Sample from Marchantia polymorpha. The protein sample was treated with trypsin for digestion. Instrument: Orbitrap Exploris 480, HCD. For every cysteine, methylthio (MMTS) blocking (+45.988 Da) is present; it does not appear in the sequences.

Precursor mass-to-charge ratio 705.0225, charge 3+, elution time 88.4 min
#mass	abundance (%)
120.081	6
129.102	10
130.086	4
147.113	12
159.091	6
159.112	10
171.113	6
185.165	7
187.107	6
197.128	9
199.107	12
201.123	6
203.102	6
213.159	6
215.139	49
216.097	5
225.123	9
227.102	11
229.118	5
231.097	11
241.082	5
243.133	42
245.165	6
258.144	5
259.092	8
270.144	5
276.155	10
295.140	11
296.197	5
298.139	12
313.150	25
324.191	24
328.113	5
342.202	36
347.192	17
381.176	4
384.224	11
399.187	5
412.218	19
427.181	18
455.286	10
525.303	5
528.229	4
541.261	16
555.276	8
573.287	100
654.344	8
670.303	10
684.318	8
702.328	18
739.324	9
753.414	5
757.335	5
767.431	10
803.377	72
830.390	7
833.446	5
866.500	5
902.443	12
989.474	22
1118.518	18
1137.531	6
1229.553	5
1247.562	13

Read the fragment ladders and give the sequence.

With a charge of 3+, the precursor at m/z 705.0225 amounts to 2112.046 Da as a neutral molecule.

y ions in order from the C-terminus, measured from water plus a proton (19.018):
y1 147.113: +128.095 = K
y2 276.155: +129.042 = E
y3 347.192: +71.037 = A
y5 573.287: +226.095 = possibly E + P (order not shown)
y6 702.328: +129.041 = E
y7 803.377: +101.049 = T
y8 902.443: +99.066 = V
y9 989.474: +87.031 = S
y10 1118.518: +129.044 = E
y11 1247.562: +129.044 = E
Between the last y ion and the whole peptide (MH+): 865.49 = a stretch that the mass alone does not identify

We read the b series from the N-terminus, starting from a proton (1.007):
b2 243.133: +242.126 = possibly E + L/I, or K + N (order not shown)
b3 342.202: +99.069 = V
b4 455.286: +113.084 = L/I
b ion 767.431: +312.145 = a stretch that the mass alone does not identify
b ion 866.500: +99.069 = V

The steps fix <gap 242.126>VL<gap 312.145>VEESVTE<gap 226.095>AEK, where a mass stands for residues that they leave open. Leu and Ile weigh the same, so both are written L.

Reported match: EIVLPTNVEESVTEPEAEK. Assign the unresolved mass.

242.126 Da is EI, whose residues add up to 242.127.
312.145 Da is PTN, whose residues add up to 312.143.
226.095 Da is PE, whose residues add up to 226.095.
The peptide's calculated mass is 2112.047 Da.

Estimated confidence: firm, 99%
Annotation: 573.287 = y5 | 803.377 = y7 | 215.139 = a2 | 243.133 = b2 | 342.202 = b3 | 313.150 = int(PTN) | 324.191 = b3-H2O | 989.474 = y9 | 412.218 = int(PTNV) | 1118.518 = y10 | 427.181 = int(EPEA) | 702.328 = y6 | 347.192 = y3 | 541.261 = int(PTNVE) | 1247.562 = y11 | 147.113 = y1 | 298.139 = int(PEA) | 199.107 = int(PT) | 902.443 = y8 | 295.140 = int(PTN-H2O) | 227.102 = int(EP) | 231.097 = int(TE) | 159.112 = int(SV-CO) | 129.102 = y1-H2O | 670.303 = int(PTNVEE) | 767.431 = b7 | 455.286 = b4 | 276.155 = y2 | 225.123 = b2-H2O | 684.318 = y6-H2O | 259.092 = int(EE) | 555.276 = y5-H2O | 185.165 = int(IV-CO) | 203.102 = int(TE-CO) | 213.159 = int(IV) | 171.113 = int(PT-CO) | 187.107 = int(SV) | 201.123 = int(VT) | 241.082 = int(EE-H2O) | 866.500 = b8 | 1229.553 = y11-H2O | 258.144 = y2-H2O | 229.118 = int(VE) | 216.097 = int(TN) | 130.086 = y1-NH3